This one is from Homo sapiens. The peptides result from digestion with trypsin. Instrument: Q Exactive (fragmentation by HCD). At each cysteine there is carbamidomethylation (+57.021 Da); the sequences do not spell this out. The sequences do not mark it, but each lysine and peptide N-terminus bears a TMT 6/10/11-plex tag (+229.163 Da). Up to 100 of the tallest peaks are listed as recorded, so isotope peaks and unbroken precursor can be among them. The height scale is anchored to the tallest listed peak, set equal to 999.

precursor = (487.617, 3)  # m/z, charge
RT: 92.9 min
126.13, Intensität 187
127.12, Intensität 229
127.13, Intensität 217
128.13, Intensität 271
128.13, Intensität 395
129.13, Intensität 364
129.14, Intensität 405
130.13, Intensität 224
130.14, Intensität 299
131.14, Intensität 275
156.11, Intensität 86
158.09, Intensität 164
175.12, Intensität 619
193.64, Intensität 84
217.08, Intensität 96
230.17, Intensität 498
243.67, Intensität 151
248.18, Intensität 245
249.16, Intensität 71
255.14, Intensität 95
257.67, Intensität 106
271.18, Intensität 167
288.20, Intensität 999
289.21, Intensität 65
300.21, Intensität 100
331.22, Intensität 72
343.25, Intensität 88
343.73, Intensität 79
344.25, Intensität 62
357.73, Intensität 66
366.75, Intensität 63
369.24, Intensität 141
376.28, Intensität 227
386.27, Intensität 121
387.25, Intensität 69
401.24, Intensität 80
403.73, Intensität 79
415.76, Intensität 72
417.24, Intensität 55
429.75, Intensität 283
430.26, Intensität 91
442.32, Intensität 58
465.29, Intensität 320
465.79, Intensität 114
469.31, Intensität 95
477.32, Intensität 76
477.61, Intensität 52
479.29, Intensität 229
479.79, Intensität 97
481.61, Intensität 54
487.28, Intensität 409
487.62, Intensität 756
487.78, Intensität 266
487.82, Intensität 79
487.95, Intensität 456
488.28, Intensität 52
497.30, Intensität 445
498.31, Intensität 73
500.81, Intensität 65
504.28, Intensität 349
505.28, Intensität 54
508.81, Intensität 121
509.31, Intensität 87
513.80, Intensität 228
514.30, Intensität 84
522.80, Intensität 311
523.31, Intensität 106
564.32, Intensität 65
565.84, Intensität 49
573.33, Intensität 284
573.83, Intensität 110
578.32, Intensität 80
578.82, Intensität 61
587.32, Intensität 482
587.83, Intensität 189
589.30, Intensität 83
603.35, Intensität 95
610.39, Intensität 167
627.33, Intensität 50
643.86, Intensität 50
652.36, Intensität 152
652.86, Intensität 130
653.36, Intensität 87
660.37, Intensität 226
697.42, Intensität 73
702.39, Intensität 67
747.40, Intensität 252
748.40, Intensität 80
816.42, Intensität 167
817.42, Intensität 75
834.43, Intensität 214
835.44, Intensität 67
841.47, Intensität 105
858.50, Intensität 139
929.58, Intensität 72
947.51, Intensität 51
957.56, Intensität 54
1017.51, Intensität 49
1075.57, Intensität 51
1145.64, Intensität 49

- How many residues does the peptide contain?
  A total of 10 residues.

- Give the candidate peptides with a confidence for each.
  VILIECSELR, 0.90

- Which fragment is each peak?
  y1+ 175.12, y2+ 288.20, y3+ 417.24, y4+ 504.28, b2+ 442.32, b6+ 957.56, y1-NH3+ 158.09, y2-NH3+ 271.18, parent-H2O+++ 481.61, parent+++ 487.62, cleaved tag 230.17, reporter 126.13, reporter 127.12, reporter 127.13, reporter 128.13, reporter 128.13, reporter 129.13, reporter 129.14, reporter 130.13, reporter 130.14, reporter 131.14, y2+ M+1 289.21, parent+++ M+1 487.95, parent+++ M+2 488.28, y4+ M+1 505.28

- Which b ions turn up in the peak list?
  b2 and b6.